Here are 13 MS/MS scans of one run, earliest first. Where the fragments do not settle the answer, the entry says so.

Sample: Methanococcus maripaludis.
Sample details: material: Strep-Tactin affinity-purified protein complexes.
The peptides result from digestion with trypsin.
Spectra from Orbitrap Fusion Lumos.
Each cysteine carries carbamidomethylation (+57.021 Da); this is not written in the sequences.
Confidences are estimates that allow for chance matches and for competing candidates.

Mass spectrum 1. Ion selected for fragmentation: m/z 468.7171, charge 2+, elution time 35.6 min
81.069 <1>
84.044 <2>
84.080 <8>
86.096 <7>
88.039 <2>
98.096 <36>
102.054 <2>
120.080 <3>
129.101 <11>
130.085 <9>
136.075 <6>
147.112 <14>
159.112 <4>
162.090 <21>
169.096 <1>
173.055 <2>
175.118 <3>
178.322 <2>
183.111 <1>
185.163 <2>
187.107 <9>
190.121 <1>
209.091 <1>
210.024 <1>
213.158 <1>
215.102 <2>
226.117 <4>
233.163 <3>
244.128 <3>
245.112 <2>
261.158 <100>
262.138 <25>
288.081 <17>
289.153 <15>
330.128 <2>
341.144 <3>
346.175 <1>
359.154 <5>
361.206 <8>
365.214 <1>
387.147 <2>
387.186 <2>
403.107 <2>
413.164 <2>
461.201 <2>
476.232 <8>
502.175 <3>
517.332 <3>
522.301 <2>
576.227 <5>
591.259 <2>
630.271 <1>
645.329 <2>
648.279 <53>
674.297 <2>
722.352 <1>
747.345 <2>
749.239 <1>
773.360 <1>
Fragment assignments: 147.11 is y1 +K | 262.14 is y2 +D | 361.21 is y3 +V | 476.23 is y4 +D | 591.26 is y5 +D | 648.28 is y6 +G | 747.35 is y7 +V | 289.15 is b2 +[+26.0157]-YV | 346.18 is b3 +G | 461.20 is b4 +D | 576.23 is b5 +D | 129.10 is y1-H2O | 130.09 is y1-NH3 | 244.13 is y2-H2O | 245.11 is y2-NH3 | 630.27 is y6-H2O | 162.09 is a1 | 261.16 is a2 | 173.06 is GD internal | 187.11 is DV-CO internal | 215.10 is DV internal | 288.08 is GDD internal | 330.13 is DDV internal | 387.15 is VGDD internal | 84.08 is immonium K-NH3 | 88.04 is immonium D | 136.08 is immonium Y
ID: [+26.0157]-YVGDDVDK (0.80) / something unlisted (0.20)

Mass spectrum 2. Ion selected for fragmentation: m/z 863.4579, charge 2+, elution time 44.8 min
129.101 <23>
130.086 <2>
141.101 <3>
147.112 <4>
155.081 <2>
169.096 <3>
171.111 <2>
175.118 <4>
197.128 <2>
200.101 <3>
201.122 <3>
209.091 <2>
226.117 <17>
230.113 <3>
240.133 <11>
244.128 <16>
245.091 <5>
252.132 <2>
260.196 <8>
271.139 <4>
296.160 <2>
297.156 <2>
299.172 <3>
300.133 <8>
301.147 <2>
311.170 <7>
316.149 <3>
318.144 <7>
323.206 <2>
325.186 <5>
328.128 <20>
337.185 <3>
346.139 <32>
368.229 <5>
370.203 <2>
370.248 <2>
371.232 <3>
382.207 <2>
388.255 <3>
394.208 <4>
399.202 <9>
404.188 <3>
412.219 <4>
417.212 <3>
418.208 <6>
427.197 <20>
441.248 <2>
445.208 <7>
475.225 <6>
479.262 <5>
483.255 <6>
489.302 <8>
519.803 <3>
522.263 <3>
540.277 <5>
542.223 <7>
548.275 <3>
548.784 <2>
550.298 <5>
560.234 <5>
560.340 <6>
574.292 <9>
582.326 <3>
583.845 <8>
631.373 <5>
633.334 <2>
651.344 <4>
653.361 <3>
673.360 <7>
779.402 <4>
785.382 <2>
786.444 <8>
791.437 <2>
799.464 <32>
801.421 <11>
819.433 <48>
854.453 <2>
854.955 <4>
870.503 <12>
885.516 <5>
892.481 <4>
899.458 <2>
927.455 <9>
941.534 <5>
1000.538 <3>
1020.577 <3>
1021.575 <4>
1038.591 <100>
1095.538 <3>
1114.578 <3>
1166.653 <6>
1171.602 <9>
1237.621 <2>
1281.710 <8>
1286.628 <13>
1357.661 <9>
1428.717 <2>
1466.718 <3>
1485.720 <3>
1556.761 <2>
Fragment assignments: 147.11 is y1 +K | 260.20 is y2 +L | 388.26 is y3 +Q | 489.30 is y4 +T | 560.34 is y5 +A | 631.37 is y6 +A | 799.46 is y8 +PA | 870.50 is y9 +A | 941.53 is y10 +A | 1038.59 is y11 +P | 519.80 is y11 2+ | 583.85 is y12 2+ +K | 1281.71 is y13 +D | 245.09 is b2 +FD[-18.0106] | 346.14 is b3 +T | 445.21 is b4 +V | 560.23 is b5 +D | 785.38 is b7 +KP | 927.46 is b9 +AA | 1095.54 is b11 +PA | 548.28 is b11 2+ | 1237.62 is b13 +AA | 1466.72 is b15 +TQ | 129.10 is y1-H2O | 130.09 is y1-NH3 | 371.23 is y3-NH3 | 1020.58 is y11-H2O | 1021.58 is y11-NH3 | 328.13 is b3-H2O | 427.20 is b4-H2O | 542.22 is b5-H2O | 318.14 is a3 | 417.21 is a4 | 899.46 is a9 | 854.45 is prec-H2O 2+ | 854.96 is prec-NH3 2+ | 141.10 is PA-CO internal | 169.10 is PA internal | 201.12 is TV internal | 230.11 is TQ internal | 240.13 is PAA internal | 244.13 is DK internal | 311.17 is AAPA internal | 316.15 is TVD internal | 337.19 is PAAP internal | 368.23 is KPAA internal | 412.22 is DKPA internal | 479.26 is PAAPAA internal | 540.28 is PAAATQ internal
ID: FD[-18.0106]TVDKPAAPAAATQLK (0.85) / FDT[-18.0106]VDKPAAPAAATQLK (0.05)
Same sequence; the site is what is uncertain.
Matched intensity: 62%

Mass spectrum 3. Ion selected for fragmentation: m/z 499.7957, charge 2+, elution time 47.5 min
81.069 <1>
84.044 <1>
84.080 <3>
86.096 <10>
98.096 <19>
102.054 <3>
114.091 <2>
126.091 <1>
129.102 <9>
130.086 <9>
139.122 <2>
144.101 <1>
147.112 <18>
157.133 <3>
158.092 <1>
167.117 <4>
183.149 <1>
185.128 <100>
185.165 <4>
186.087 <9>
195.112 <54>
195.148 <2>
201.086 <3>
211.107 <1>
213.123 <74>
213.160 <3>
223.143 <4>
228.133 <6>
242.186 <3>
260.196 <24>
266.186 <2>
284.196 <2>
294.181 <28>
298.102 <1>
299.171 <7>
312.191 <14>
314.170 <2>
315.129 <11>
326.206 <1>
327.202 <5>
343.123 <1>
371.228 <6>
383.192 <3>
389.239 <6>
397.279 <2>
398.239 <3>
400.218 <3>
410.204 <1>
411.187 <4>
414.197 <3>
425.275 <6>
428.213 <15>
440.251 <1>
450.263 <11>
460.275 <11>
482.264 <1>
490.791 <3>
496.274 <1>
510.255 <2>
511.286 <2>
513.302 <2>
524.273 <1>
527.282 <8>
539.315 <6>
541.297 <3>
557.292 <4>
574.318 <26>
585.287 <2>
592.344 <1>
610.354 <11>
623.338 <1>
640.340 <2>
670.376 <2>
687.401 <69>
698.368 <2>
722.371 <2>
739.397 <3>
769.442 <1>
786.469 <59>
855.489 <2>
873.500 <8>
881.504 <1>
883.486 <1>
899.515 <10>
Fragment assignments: 147.11 is y1 +K | 260.20 is y2 +I | 389.24 is y3 +E | 460.28 is y4 +A | 574.32 is y5 +N | 687.40 is y6 +L | 786.47 is y7 +V | 873.50 is y8 +S | 126.09 is b1 +[+26.0157]-V | 213.12 is b2 +S | 312.19 is b3 +V | 425.28 is b4 +L | 539.32 is b5 +N | 610.35 is b6 +A | 739.40 is b7 +E | 129.10 is y1-H2O | 130.09 is y1-NH3 | 242.19 is y2-H2O | 371.23 is y3-H2O | 557.29 is y5-NH3 | 670.38 is y6-NH3 | 769.44 is y7-NH3 | 855.49 is y8-H2O | 195.11 is b2-H2O | 294.18 is b3-H2O | 592.34 is b6-H2O | 722.37 is b7-NH3 | 98.10 is a1 | 185.13 is a2 | 284.20 is a3 | 397.28 is a4 | 490.79 is prec-H2O 2+ | 158.09 is NA-CO internal | 185.17 is VL-CO internal | 186.09 is NA internal | 201.09 is AE internal | 213.16 is VL internal | 228.13 is LN internal | 299.17 is LNA internal | 314.17 is AEI internal | 315.13 is NAE internal | 327.20 is VLN internal | 398.24 is VLNA internal | 428.21 is LNAE internal | 84.04 is immonium E-H2O | 84.08 is immonium K-NH3 | 86.10 is immonium L/I | 102.05 is immonium E
ID: [+26.0157]-VSVLNAEIK (0.85) / something unlisted (0.15)
Matched intensity: 88%

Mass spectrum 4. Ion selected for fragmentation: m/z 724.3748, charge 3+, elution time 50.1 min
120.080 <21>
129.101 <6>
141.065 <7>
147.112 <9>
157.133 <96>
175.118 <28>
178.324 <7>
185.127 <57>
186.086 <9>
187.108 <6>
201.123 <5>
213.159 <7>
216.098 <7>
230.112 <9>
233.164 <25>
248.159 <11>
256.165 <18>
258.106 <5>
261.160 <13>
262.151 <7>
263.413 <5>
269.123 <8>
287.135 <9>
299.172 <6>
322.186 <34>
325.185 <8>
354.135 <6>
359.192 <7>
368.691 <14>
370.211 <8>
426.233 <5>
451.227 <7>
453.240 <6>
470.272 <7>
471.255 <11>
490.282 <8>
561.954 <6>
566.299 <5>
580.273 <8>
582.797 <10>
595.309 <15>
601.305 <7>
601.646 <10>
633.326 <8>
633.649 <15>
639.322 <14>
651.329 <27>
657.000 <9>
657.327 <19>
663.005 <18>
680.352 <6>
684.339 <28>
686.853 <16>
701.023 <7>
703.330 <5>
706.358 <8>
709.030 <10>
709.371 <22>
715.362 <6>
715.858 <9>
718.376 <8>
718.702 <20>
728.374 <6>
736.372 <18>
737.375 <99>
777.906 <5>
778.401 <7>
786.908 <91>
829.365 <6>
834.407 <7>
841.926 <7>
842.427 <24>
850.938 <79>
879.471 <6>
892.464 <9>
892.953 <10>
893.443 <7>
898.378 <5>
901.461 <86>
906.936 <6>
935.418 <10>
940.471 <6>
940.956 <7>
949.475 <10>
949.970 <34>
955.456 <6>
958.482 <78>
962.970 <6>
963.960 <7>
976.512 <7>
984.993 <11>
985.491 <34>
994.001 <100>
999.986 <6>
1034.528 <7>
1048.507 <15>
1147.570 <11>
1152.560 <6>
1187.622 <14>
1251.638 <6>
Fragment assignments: 175.12 is y1 +R | 322.19 is y2 +F | 451.23 is y3 +E | 580.27 is y4 +Q[+0.9840] | 736.37 is y5 +R | 368.69 is y5 2+ | 582.80 is y9 2+ | 651.33 is y10 2+ +H | 686.85 is y11 2+ +A | 737.38 is y12 2+ +T | 786.91 is y13 2+ +V | 850.94 is y14 2+ +Q | 901.46 is y15 2+ +T | 958.48 is y16 2+ +N | 639.32 is y16 3+ | 994.00 is y17 2+ +A | 663.01 is y17 3+ | 185.13 is b2 +AL | 256.17 is b3 +A | 370.21 is b4 +N | 471.26 is b5 +T | 718.38 is b14 2+ | 935.42 is y7-NH3 | 1048.51 is y8-NH3 | 1147.57 is y9-NH3 | 728.37 is y12-H2O 2+ | 777.91 is y13-H2O 2+ | 778.40 is y13-NH3 2+ | 841.93 is y14-H2O 2+ | 842.43 is y14-NH3 2+ | 892.46 is y15-H2O 2+ | 892.95 is y15-NH3 2+ | 949.48 is y16-H2O 2+ | 949.97 is y16-NH3 2+ | 984.99 is y17-H2O 2+ | 985.49 is y17-NH3 2+ | 453.24 is b5-H2O | 709.37 is b14-H2O 2+ | 157.13 is a2 | 718.70 is prec-NH3 3+ | 186.09 is AN internal | 201.12 is VT internal | 213.16 is VI internal | 216.10 is NT internal | 230.11 is TQ internal | 269.12 is ANT-H2O internal | 287.14 is ANT internal | 299.17 is LAN internal | 120.08 is immonium F
ID: ALANTQVTAHVITDRQ[+0.9840]EFR (0.98)
Matched intensity: 74%

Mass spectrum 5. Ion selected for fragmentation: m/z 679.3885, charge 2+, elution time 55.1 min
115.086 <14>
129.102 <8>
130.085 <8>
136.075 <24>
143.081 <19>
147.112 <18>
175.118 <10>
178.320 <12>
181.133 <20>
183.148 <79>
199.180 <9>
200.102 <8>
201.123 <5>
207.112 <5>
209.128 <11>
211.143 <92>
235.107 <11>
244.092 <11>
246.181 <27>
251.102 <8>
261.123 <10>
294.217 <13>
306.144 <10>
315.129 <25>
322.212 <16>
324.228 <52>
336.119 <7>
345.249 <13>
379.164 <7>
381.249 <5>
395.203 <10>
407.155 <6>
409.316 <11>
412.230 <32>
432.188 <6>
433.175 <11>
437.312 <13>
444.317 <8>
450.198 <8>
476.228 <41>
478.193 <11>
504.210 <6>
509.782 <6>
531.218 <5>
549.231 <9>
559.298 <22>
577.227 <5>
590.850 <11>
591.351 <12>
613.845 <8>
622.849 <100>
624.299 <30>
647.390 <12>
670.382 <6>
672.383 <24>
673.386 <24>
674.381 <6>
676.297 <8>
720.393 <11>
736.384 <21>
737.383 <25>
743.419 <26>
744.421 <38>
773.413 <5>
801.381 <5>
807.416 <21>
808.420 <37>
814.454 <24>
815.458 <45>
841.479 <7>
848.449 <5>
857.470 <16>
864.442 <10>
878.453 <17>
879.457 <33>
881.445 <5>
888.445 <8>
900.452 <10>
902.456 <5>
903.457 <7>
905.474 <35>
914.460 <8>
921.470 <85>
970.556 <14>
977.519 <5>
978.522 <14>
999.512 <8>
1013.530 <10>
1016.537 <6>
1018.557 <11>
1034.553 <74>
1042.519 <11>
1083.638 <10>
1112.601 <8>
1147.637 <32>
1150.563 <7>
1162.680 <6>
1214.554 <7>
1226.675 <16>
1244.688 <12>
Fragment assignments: 147.11 is y1 +K | 246.18 is y2 +V | 345.25 is y3 +V | 444.32 is y4 +V | 736.38 is y6 +EM[+31.9898] | 864.44 is y7 +Q | 921.47 is y8 +G | 1034.55 is y9 +L | 1147.64 is y10 +L | 1244.69 is y11 +P | 622.85 is y11 2+ | 211.14 is b2 +IP | 324.23 is b3 +L | 437.31 is b4 +L | 914.46 is b8 | 1013.53 is b9 +V | 1112.60 is b10 +V | 129.10 is y1-H2O | 130.09 is y1-NH3 | 903.46 is y8-H2O | 1016.54 is y9-H2O | 1226.68 is y11-H2O | 613.85 is y11-H2O 2+ | 183.15 is a2 | 409.32 is a4 | 670.38 is prec-H2O 2+ | 315.13 is GQE internal | 381.25 is PLLG internal
ID: IPLLGQEM[+31.9898]VVVK (0.90)
Matched intensity: 43%

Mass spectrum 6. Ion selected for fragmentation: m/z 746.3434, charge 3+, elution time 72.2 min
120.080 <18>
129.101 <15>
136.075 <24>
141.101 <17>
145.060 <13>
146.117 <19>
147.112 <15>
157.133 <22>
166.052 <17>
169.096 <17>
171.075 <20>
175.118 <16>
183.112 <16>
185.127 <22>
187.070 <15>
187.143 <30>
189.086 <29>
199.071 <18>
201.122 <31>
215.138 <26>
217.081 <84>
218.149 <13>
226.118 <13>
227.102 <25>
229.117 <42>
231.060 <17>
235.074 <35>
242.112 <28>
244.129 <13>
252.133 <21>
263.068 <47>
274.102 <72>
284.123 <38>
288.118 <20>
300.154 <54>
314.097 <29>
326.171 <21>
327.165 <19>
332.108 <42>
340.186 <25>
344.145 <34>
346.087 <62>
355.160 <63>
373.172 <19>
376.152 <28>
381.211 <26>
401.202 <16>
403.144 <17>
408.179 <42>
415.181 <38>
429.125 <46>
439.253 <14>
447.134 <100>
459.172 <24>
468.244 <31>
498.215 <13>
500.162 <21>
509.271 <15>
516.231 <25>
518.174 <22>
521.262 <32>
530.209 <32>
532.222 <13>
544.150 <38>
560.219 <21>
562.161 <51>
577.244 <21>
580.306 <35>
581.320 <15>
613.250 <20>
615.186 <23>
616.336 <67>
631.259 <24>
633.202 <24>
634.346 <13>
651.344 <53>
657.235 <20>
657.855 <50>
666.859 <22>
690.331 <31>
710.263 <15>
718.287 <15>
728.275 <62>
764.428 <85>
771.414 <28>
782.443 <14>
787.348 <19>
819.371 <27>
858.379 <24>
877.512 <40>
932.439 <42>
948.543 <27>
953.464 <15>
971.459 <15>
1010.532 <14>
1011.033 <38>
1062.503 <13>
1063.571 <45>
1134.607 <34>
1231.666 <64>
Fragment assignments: 147.11 is y1 +K | 577.24 is y5 | 690.33 is y6 +L | 819.37 is y7 +E | 145.06 is b2 +SG | 274.10 is b3 +E | 373.17 is b4 +V | 129.10 is y1-H2O | 244.13 is y2-H2O | 560.22 is y5-NH3 | 355.16 is b4-H2O
ID: SGEVPEILM[+15.9949]DSEIELDEADK picked at isotope +2 (0.45) / SGEVPEIIM[+15.9949]DSEIELDEADK picked at isotope +2 (0.45)
These differ only by I and L, which have the same mass.

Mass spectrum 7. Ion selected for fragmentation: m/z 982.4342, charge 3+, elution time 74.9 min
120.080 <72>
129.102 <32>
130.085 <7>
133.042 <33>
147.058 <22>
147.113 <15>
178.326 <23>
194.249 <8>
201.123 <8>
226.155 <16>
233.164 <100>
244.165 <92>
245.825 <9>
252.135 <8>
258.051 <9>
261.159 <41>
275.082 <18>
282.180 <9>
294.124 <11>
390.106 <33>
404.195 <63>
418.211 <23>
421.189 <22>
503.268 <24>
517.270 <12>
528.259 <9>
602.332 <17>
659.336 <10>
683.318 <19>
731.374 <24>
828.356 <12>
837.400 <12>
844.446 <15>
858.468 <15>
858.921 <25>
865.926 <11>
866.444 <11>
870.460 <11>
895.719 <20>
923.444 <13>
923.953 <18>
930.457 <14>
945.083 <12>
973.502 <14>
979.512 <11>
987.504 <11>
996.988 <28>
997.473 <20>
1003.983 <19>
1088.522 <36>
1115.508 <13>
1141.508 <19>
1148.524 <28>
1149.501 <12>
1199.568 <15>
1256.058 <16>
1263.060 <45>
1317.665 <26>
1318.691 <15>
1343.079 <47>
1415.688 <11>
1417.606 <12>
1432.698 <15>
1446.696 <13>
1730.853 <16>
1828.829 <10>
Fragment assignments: no ion series assigned
ID: not identified

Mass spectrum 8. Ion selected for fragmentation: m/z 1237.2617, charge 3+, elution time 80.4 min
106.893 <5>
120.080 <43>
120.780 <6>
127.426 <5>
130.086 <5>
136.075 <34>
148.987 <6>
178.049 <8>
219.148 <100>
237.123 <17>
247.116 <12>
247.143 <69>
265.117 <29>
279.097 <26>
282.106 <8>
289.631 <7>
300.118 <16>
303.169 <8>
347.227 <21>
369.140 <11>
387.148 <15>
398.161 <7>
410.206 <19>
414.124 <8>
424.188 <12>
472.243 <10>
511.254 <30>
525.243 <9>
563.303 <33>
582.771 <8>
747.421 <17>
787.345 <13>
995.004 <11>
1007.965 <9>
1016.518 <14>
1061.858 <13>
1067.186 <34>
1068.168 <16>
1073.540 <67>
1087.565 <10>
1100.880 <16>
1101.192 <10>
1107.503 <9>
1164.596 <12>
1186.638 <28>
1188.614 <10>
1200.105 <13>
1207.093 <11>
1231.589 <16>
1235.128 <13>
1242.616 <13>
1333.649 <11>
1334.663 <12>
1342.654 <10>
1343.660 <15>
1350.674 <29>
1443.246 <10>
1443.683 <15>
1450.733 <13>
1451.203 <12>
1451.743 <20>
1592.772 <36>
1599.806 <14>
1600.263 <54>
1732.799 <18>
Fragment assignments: 347.23 is y3 +TVK | 563.30 is y5 +SE | 747.42 is y7 +AI | 1016.52 is y10 +GPD | 1073.54 is y11 +G | 1186.64 is y12 +I | 1333.65 is y13 +M[+15.9949] | 1207.09 is y25 2+ | 1242.62 is y26 2+ +A | 1350.67 is y28 2+ +SE | 1450.73 is y30 2+ +SL | 1600.26 is y33 2+ +PSD | 247.14 is b2 +FV | 410.21 is b3 +Y | 511.25 is b4 +T | 1732.80 is b35 2+ | 130.09 is y1-NH3 | 219.15 is a2 | 1231.59 is prec-NH3 3+ | 237.12 is YT-CO internal | 265.12 is YT internal | 282.11 is PSD-H2O internal | 300.12 is PSD internal | 387.15 is PSDS internal | 120.08 is immonium F | 136.08 is immonium Y | 1334.66 is y13 M+1
ID: FVYTPSDSLSEAAGNAITGASH[+15.9949]AIM[+15.9949]IGGPDAISETVK (0.30) / something unlisted (0.70)

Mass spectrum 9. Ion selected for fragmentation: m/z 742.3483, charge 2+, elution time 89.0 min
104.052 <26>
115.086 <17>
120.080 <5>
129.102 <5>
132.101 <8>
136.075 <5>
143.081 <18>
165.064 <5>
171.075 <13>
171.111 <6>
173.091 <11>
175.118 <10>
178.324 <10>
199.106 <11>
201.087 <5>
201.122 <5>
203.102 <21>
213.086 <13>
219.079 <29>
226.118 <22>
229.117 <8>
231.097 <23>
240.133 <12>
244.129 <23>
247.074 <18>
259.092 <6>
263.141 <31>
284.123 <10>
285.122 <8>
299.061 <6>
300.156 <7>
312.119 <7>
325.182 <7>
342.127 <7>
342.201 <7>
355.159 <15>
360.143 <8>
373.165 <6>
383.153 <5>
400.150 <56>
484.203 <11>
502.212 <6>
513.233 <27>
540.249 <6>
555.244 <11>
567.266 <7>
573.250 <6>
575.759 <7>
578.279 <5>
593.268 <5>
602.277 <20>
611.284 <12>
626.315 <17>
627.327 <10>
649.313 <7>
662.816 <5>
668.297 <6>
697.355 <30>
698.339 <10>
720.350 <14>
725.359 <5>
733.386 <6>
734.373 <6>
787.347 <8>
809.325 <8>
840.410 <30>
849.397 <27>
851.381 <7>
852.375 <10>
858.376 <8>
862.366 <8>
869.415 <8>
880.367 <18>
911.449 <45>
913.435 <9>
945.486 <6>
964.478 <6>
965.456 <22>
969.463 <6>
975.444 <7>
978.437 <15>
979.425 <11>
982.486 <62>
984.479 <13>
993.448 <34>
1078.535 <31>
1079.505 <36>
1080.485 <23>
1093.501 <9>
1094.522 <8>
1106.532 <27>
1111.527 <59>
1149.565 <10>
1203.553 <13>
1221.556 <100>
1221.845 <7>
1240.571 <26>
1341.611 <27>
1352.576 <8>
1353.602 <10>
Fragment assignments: 132.10 is y1 +L | 263.14 is y2 +M | 840.41 is y7 | 911.45 is y8 +A | 982.49 is y9 +A | 1111.53 is y10 +E | 1240.57 is y11 +E | 1341.61 is y12 +T | 143.08 is b2 +AA | 244.13 is b3 +T | 373.17 is b4 +E | 502.21 is b5 +E | 573.25 is b6 +A | 979.43 is b10 | 1221.56 is b12 +IE | 964.48 is y9-H2O | 226.12 is b3-H2O | 355.16 is b4-H2O | 484.20 is b5-H2O | 555.24 is b6-H2O | 1203.55 is b12-H2O | 115.09 is a2 | 104.05 is immonium M
ID: AATEEAAEALIEML + a sodium ion in place of a proton (+21.982 Da) (site open) (0.90)

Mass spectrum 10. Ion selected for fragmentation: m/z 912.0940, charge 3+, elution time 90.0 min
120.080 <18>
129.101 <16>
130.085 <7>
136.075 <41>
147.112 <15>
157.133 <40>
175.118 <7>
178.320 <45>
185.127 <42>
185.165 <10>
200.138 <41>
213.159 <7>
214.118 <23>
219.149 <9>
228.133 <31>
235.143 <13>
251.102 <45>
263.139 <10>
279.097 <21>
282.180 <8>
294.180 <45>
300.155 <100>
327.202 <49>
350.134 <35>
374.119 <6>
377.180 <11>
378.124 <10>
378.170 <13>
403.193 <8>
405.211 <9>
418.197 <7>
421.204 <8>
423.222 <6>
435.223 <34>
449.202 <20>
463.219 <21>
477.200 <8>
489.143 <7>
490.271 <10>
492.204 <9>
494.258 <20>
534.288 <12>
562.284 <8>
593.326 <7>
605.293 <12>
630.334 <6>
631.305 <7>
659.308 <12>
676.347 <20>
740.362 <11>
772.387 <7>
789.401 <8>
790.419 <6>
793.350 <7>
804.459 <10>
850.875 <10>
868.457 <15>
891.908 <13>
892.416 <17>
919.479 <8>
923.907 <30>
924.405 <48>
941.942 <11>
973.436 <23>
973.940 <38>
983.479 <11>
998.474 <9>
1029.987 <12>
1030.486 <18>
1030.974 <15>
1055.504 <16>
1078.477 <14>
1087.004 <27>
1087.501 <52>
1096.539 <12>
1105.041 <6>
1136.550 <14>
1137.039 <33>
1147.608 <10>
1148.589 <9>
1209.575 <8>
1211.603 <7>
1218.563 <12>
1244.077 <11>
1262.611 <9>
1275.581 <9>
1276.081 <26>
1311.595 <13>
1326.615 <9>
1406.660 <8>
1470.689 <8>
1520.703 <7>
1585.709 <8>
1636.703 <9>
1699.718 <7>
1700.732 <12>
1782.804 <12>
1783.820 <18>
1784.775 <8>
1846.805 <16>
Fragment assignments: no ion series assigned
ID: no reliable match

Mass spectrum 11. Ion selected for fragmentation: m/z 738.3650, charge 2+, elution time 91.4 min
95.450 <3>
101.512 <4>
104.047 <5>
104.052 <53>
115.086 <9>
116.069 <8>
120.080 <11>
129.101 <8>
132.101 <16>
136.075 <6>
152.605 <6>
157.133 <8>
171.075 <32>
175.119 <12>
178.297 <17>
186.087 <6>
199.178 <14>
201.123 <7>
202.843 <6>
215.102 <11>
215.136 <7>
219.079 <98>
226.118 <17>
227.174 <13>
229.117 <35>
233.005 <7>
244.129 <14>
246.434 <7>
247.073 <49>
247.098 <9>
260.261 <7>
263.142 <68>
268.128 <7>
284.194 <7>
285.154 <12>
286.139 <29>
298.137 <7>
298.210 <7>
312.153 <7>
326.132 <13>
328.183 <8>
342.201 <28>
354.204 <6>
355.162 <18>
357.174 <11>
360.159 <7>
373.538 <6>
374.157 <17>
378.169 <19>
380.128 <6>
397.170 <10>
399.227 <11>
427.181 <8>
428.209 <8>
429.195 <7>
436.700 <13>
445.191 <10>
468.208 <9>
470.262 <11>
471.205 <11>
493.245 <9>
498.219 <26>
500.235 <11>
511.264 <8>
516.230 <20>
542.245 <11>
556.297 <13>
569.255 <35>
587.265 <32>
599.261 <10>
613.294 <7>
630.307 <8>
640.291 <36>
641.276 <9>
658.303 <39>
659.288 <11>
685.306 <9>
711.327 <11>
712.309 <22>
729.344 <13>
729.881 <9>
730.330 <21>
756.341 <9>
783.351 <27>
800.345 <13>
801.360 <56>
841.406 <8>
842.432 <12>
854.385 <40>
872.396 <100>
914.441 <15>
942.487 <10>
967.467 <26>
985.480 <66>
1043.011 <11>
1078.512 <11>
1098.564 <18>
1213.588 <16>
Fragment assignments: 132.10 is y1 +L | 263.14 is y2 +M | 378.17 is y3 +D | 244.13 is b3 +AAT | 516.23 is b5 +EE[+14.0157] | 587.27 is b6 +A | 658.30 is b7 +A | 801.36 is b8 +E[+14.0157] | 872.40 is b9 +A | 985.48 is b10 +L | 1098.56 is b11 +I | 1213.59 is b12 +D | 360.16 is y3-H2O | 942.49 is y9-H2O | 226.12 is b3-H2O | 355.16 is b4-H2O | 498.22 is b5-H2O | 569.26 is b6-H2O | 640.29 is b7-H2O | 783.35 is b8-H2O | 854.39 is b9-H2O | 967.47 is b10-H2O | 115.09 is a2 | 630.31 is a7 | 199.18 is LI-CO internal | 201.12 is ID-CO internal | 215.10 is E[+14.0157]A internal | 219.08 is DM-CO internal | 227.17 is LI internal | 229.12 is ID internal | 247.07 is DM internal | 268.13 is E[+14.0157]AA-H2O internal | 286.14 is E[+14.0157]AA internal | 298.21 is ALI internal | 328.18 is E[+14.0157]AL internal | 342.20 is LID internal | 357.17 is AAE[+14.0157]A internal | 374.16 is TEE[+14.0157] internal | 429.20 is E[+14.0157]AAE[+14.0157] internal | 445.19 is ATEE[+14.0157] internal | 104.05 is immonium M
ID: AATEE[+14.0157]AAE[+14.0157]ALIDML (0.85) / something unlisted (0.15)
Matched intensity: 67%

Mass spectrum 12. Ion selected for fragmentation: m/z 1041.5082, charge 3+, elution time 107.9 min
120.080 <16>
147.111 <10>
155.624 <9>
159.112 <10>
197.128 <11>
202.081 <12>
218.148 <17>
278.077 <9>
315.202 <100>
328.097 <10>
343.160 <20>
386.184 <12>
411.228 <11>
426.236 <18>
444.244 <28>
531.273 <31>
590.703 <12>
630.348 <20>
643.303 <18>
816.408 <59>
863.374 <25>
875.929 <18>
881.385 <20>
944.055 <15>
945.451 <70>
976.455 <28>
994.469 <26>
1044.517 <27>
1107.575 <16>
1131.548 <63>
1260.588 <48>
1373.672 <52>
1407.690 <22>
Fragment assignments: 147.11 is y1 +K | 218.15 is y2 +A | 315.20 is y3 +P | 444.24 is y4 +E | 531.27 is y5 +S | 630.35 is y6 +V | 816.41 is y8 +GE | 945.45 is y9 +E | 1044.52 is y10 +V | 1131.55 is y11 +S | 1260.59 is y12 +E | 1373.67 is y13 +L | 881.39 is b8 | 994.47 is b9 +I | 1407.69 is b13 | 426.24 is y4-H2O | 863.37 is b8-H2O | 976.46 is b9-H2O | 202.08 is SN internal | 343.16 is NVE internal | 120.08 is immonium F
ID: LSFSSSE[+14.0157]EIISNVENVLESVEGEVSEPAK (0.40) / LSFSSSEE[+14.0157]IISNVENVLESVEGEVSEPAK (0.40) / something unlisted (0.20)
Same sequence; the site is what is uncertain.

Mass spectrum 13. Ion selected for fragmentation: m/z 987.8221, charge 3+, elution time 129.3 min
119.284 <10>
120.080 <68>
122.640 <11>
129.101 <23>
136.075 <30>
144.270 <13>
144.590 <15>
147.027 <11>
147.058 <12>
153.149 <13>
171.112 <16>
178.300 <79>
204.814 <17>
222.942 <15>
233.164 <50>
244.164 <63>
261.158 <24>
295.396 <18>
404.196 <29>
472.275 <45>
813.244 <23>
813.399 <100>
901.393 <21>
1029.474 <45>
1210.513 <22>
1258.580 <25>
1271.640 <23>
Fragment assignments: 472.28 is y4 | 813.40 is y7 +PDE | 1029.47 is y9 +SE | 1271.64 is b12 | 129.10 is y1-H2O | 136.08 is immonium Y
ID: KVQEIIESASEGYAVVEVSEPDEPVEK picked at isotope +1 (0.60) / something unlisted (0.40)